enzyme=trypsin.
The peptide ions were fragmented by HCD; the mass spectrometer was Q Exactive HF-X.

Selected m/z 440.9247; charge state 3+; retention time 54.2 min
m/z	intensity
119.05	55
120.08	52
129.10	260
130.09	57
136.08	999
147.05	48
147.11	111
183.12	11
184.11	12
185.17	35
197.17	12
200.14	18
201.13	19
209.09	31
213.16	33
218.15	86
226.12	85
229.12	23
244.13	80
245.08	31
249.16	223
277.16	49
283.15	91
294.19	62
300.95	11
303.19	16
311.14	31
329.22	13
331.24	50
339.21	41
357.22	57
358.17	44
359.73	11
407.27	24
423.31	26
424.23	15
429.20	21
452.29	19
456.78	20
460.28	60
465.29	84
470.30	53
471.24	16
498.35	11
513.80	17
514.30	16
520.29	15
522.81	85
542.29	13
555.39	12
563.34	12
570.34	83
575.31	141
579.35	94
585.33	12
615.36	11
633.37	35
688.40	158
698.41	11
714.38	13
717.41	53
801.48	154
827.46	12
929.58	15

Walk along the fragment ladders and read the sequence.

The precursor is at m/z 440.9247, its charge is 3+, and its neutral mass is 1319.752 Da.

With water plus a proton (19.018) as the starting point, the y ladder from the C-terminus reads:
y1 147.11: +128.09 = K
y2 218.15: +71.04 = A
y3 331.24: +113.09 = L/I
y4 460.28: +129.04 = E
y5 575.31: +115.03 = D
y6 688.40: +113.09 = L/I
y7 801.48: +113.08 = L/I
y8 929.58: +128.10 = K
MH+ - last y ion: 391.18 = a stretch of undetermined residues

From the N-terminus, the b series, with one proton (1.007) as its origin:
b2 277.16: +276.15 = a gap that may be L/I + Y (this step gives no order)
b4 520.29: +243.13 = a gap that may be D + K, or R + S (this step gives no order)
b5 633.37: +113.08 = L/I

Between the cleavages of b 277.16 and y 929.58, by the precursor mass: 115.03 = D

That gives {276.15}DKLLDELAK; these steps do not settle the rest. L = Leu or Ile.

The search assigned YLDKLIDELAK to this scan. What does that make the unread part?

YL weighs 276.147, for the gap of 276.15.
Its calculated mass is 1319.734 Da, and the precursor gives 1319.752.

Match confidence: near certain
Identified fragments: 147.11 y1 +K; 218.15 y2 +A; 331.24 y3 +L; 460.28 y4 +E; 575.31 y5 +D; 688.40 y6 +I; 801.48 y7 +L; 929.58 y8 +K; 465.29 y8++; 522.81 y9++ +D; 579.35 y10++ +L; 277.16 b2 +YL; 520.29 b4 +DK; 633.37 b5 +L; 129.10 y1-H2O; 130.09 y1-NH3; 200.14 y2-H2O; 201.13 y2-NH3; 456.78 y8-NH3++; 513.80 y9-H2O++; 514.30 y9-NH3++; 615.36 b5-H2O; 249.16 a2; 229.12 internal LD; 244.13 internal DK; 245.08 internal DE; 357.22 internal LDK; 358.17 internal IDE; 429.20 internal DELA; 470.30 internal LDKL; 136.08 immonium Y